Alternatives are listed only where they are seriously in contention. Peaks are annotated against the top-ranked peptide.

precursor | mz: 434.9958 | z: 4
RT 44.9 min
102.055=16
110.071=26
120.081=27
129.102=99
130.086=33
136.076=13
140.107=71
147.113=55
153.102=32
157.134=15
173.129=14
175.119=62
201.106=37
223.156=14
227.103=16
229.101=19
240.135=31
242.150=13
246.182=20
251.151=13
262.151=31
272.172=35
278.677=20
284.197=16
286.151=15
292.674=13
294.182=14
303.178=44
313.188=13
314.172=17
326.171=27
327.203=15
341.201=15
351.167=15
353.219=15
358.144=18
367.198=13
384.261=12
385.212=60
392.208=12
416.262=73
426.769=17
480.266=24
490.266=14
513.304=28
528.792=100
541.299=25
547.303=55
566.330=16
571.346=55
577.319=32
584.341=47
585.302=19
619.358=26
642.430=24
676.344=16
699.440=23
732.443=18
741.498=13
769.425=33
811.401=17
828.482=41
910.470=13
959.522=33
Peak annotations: 102.06 is immonium E; 129.10 is y1-H2O; 130.09 is y1-NH3; 147.11 is y1; 173.13 is y3++; 246.18 is y2; 292.67 is b5++; 326.17 is internal PEV; 341.20 is b6++; 358.14 is internal PME; 384.26 is b3; 385.21 is y10+++; 480.27 is y8++; 513.30 is b4; 528.79 is y9++; 566.33 is b5-H2O; 571.35 is y5; 577.32 is y10++; 584.34 is b5; 699.44 is y6; 769.43 is y13++; 828.48 is y7; 959.52 is y8
Peptide call: AKK[+56.0262]EAPPMEKPEVVK [moderate]; else AK[+56.0262]KEAPPMEKPEVVK [very low]
The peaks do not settle the modification site.
From protein: Small ribosomal subunit protein uS19 (RPS15, P62841); Observed mass: 1735.954 Da

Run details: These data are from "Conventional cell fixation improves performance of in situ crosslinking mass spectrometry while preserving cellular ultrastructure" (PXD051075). The study's record names Escherichia coli and Homo sapiens. Peptides were produced with trypsin as the protease. Data were collected with HCD fragmentation on Orbitrap Eclipse.